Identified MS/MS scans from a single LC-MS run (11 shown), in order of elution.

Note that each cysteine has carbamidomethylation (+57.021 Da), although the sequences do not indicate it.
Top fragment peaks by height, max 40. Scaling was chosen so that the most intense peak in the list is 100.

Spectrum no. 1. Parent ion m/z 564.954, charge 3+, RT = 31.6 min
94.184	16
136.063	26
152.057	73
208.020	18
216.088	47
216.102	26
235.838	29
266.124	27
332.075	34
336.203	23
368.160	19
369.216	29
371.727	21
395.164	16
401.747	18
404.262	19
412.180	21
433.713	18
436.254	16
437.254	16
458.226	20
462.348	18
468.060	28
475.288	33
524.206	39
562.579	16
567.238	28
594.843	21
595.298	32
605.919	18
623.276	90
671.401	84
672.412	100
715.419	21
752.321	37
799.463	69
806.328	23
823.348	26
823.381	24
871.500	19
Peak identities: y4 = 475.288, y6 +PV = 671.401, y6++ = 336.203, y7++ +A = 371.727, y8 +G = 799.463, b2 +HQ = 266.124, b3 +E = 395.164, b4 +E = 524.206, b5 +V = 623.276, b6 +E = 752.321, b7 +A = 823.348, b7++ = 412.180, b7-NH3 = 806.328
Sequence: HQEEVEAAGAPVAEKK - firm
Share of listed intensity explained: 41%
Backbone bonds with an ion: 10 of 15
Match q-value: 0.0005

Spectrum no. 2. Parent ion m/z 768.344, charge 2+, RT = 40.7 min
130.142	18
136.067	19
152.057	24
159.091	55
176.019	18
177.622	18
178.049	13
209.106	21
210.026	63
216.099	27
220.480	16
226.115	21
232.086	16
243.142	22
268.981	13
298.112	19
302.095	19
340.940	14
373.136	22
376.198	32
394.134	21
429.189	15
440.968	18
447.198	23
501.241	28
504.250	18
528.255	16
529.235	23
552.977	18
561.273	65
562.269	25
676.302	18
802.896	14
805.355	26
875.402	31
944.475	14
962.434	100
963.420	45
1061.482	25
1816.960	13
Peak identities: y4 = 376.198, y6 +AG = 504.250, y7 +G = 561.273, y8 +D = 676.302, y11 +AGA = 875.402, y12 +S = 962.434, y13 +V = 1061.482, y11-H2O++ = 429.189, internal SAG = 216.099, W immonium = 159.091
Sequence: SGSGWVSAGADGAGGSGR - good
Share of listed intensity explained: 38%
Backbone bonds with an ion: 7 of 17
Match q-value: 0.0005

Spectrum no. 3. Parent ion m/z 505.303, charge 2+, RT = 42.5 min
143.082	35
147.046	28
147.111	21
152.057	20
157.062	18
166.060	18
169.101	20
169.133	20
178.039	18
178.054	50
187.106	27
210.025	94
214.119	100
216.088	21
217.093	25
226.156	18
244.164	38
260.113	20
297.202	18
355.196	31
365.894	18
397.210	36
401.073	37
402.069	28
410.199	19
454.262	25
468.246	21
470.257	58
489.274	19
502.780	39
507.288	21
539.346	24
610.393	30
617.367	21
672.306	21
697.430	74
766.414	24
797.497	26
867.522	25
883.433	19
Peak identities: y1 +K = 147.111, y2 +P = 244.164, y5 +PVV = 539.346, y6 +A = 610.393, y7 +S = 697.430, y9 +AV = 867.522, b2 +AA = 143.082, b3 +A = 214.119, internal VSAP = 355.196
Sequence: AAAVSAPVVPK - firm
Share of listed intensity explained: 31%
Backbone bonds with an ion: 7 of 10
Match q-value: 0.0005

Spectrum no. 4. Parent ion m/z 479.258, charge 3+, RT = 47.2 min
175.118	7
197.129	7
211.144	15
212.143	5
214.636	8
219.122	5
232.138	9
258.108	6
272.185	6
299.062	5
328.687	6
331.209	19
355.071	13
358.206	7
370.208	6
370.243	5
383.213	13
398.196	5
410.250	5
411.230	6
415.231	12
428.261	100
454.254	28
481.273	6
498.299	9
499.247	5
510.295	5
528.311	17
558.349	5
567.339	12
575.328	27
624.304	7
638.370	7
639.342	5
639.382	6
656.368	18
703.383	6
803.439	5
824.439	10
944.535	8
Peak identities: y1 +R = 175.118, y3 +AH = 383.213, y4 +A = 454.254, y5 +L = 567.339, y6 +A = 638.370, y8 +GE = 824.439, b4 = 499.247
Sequence: LQEQLGEALAAHR - firm
Share of listed intensity explained: 18%
Backbone bonds with an ion: 7 of 12
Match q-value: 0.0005

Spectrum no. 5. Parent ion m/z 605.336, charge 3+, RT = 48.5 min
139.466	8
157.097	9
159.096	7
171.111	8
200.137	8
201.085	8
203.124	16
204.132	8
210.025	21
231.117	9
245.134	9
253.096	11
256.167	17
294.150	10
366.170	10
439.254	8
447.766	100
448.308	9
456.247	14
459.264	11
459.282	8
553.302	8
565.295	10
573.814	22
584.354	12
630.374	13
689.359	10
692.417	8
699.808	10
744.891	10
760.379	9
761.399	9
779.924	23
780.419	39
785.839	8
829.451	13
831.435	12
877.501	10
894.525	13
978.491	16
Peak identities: y6 = 584.354, y9 +PGR = 894.525, y9++ = 447.766, y11++ +HD = 573.814, y15++ = 779.924, y16++ +V = 829.451, b2 +GV = 157.097, b3 +V = 256.167, b5 +AE = 456.247, y9-NH3 = 877.501, y9-NH3++ = 439.254, y11-NH3++ = 565.295, internal AE = 201.085, y15++ 13C = 780.419
Sequence: GVVAEVIHDPGRGAPLAR - good
Share of listed intensity explained: 53%
Backbone bonds with an ion: 6 of 17
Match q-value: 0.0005

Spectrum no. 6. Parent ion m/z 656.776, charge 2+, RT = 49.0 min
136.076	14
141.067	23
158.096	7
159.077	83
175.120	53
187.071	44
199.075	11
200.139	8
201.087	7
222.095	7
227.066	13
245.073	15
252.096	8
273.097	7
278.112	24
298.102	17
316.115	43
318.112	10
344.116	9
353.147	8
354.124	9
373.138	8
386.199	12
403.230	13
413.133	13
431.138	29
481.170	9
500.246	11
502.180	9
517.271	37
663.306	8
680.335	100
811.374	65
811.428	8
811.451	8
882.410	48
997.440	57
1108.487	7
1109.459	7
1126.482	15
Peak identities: y1 +R = 175.120, y3 +LD = 403.230, y4 +N = 517.271, y5 +Y = 680.335, y6 +M = 811.374, y7 +A = 882.410, y8 +D = 997.440, y9 +E = 1126.482, b2 +DA = 187.071, b3 +E = 316.115, b4 +D = 431.138, b5 +A = 502.180, y3-NH3 = 386.199, y4-NH3 = 500.246, y5-NH3 = 663.306, y9-NH3 = 1109.459, b3-H2O = 298.102, b4-H2O = 413.133, a2 = 159.077, internal AE = 201.087, internal YN = 278.112, internal DAM = 318.112, Y immonium = 136.076
Sequence: DAEDAMYNLDR - firm
Share of listed intensity explained: 82%
Backbone bonds with an ion: 8 of 10
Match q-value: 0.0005

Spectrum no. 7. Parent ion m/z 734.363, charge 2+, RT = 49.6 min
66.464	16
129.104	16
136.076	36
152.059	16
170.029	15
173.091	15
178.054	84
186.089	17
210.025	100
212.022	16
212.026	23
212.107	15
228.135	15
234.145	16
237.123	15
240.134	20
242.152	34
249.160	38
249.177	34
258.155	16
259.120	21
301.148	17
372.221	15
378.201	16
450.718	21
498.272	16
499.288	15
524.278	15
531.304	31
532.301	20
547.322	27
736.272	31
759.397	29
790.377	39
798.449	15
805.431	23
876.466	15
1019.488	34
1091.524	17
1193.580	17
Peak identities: y4 = 531.304, y7 +GSD = 790.377, y9 +TQ = 1019.488, b3 +LYT = 378.201, y8-H2O++ = 450.718, a2 = 249.160, internal ATQ = 301.148, Y immonium = 136.076
Sequence: LYTATQGSDVWAR - good
Share of listed intensity explained: 23%
Backbone bonds with an ion: 4 of 12
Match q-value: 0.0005

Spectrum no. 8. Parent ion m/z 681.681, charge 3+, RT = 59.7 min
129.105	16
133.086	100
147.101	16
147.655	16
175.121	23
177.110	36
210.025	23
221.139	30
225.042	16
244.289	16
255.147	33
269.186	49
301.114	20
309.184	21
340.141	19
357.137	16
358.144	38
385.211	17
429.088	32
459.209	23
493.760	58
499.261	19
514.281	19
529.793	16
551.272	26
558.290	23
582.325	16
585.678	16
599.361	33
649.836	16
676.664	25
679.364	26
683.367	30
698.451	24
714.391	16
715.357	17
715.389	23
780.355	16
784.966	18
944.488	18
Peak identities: y1 +R = 175.121, y8++ = 493.760, y9++ +D = 551.272, y13++ = 780.355, b5 = 599.361, b6 +D = 714.391, y2-NH3 = 255.147, b5-NH3 = 582.325
Sequence: RLTLDDLDDSWDRGIPR - good
Share of listed intensity explained: 22%
Backbone bonds with an ion: 6 of 16
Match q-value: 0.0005

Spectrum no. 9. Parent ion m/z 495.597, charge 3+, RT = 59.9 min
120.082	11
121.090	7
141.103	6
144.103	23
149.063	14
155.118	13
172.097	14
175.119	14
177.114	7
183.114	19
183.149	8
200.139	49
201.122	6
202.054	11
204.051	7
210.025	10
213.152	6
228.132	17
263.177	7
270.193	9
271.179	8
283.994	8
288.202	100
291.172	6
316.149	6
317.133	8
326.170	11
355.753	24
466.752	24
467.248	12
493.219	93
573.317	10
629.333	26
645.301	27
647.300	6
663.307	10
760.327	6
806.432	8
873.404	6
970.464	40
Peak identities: y1 +R = 175.119, y2 +L = 288.202, y5 +MED = 663.307, y7++ +IR = 466.752, y10++ +PLD = 629.333, b2 +NL = 228.132, y2-H2O = 270.193, y2-NH3 = 271.179, y5-H2O = 645.301, a2 = 200.139, internal PLD = 326.170
Sequence: NLPLDIRMEDLR - good
Share of listed intensity explained: 42%
Backbone bonds with an ion: 5 of 11
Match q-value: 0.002

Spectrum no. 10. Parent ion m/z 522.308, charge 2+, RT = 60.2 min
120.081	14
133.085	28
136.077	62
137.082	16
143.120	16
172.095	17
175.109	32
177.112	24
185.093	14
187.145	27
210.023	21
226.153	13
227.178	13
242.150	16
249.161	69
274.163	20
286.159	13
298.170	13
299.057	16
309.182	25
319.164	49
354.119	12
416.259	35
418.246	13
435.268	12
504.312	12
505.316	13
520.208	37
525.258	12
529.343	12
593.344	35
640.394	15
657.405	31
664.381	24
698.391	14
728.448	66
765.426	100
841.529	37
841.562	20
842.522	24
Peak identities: y3 +LQR = 416.259, y4 +L = 529.343, y5 +Q = 657.405, y6 +A = 728.448, y7 +L = 841.529, b2-H2O = 185.093, a2 = 175.109
Sequence: TTLAQLLQR - good
Share of listed intensity explained: 22%
Backbone bonds with an ion: 5 of 8
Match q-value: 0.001

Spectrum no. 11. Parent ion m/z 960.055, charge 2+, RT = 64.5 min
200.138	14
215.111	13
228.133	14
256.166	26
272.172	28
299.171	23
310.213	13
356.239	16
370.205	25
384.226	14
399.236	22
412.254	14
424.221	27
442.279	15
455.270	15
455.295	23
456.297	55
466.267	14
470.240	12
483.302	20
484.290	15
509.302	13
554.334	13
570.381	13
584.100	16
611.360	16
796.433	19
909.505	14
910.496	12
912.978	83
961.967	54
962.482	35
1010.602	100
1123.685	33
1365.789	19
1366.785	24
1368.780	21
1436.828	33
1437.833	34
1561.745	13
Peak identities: y4 = 456.297, y10 = 1010.602, y11 +L = 1123.685, y14 +GGQ = 1365.789, y15 +A = 1436.828, b3 +LAA = 256.166, b5 +AG = 384.226, b7 +VA = 554.334, b8 +G = 611.360, b10 +GQ = 796.433, internal AGV = 228.133, internal GQL = 299.171, internal VLP = 310.213, y14 13C = 1366.785, y15 13C = 1437.833
Sequence: LAAAGVAGGQLPASSVLPALR - good
Share of listed intensity explained: 44%
Backbone bonds with an ion: 8 of 20
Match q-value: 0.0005

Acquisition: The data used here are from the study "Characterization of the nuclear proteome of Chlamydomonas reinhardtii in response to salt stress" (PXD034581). The sample originates from Chlamydomonas reinhardtii. Nuclei isolated and nuclear proteins extracted (CelLytic PN kit); DTT reduction, iodoacetamide alkylation, trypsin digestion, C18 STAGE-tip desalting; nanoLC (Acquity, BEH130 C18, 85 min gradient) with CaptiveSpray on a Q-TOF maXis 3G, LC-MS/MS. Experimental condition: strain: CC-503 cw92 mt+; material: cells; extract: nuclear proteins; medium: TAP medium; time: 24 h. For digestion, trypsin was used. These spectra were measured on maXis.